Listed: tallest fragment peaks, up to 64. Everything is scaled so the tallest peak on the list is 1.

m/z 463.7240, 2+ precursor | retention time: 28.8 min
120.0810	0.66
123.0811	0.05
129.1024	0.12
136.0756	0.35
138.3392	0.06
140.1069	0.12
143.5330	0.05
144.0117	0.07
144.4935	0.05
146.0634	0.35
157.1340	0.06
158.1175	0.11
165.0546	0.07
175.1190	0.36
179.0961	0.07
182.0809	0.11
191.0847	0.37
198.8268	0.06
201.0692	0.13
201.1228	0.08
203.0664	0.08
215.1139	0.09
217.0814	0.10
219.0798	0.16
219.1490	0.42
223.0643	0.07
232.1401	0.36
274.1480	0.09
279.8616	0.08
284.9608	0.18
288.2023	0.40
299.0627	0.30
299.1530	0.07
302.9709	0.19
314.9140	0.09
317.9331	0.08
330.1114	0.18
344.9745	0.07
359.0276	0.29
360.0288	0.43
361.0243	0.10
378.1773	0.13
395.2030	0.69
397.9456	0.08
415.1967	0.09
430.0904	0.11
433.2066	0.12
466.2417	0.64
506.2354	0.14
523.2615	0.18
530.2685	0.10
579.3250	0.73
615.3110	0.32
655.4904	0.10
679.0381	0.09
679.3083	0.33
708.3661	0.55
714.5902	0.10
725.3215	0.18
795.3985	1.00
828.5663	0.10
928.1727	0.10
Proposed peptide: MSELAYGR
Est. probability: 99%
Competing matches: none close
Precursor error: +0.7 ppm | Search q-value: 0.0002 | Organism: Candidatus Thiodictyon | Neutral mass: 925.433 Da | Order not shown by the fragments: none
Fragment ions:
136.0756,imm Y
175.1190,y1
191.0847,a2
201.0692,b2-18
215.1139,y2-17
217.0814,internal SE
219.0798,b2
232.1401,y2
330.1114,b3-18
378.1773,y3-17
395.2030,y3
466.2417,y4
579.3250,y5
708.3661,y6
795.3985,y7

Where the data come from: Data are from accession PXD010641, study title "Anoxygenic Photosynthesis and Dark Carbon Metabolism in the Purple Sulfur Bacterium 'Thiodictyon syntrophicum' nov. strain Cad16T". Taxonomy: Candidatus Thiodictyon syntrophicum str. Cad16. Conditions of this sample: strain: Cad16T; genome: GCA_002813775.1; material: cells from in situ dialysis bag culture; medium: autotrophic Pfennig's medium II; setting: Lake Cadagno chemocline, in situ. The digestion used trypsin. Data were collected with HCD fragmentation on Q Exactive.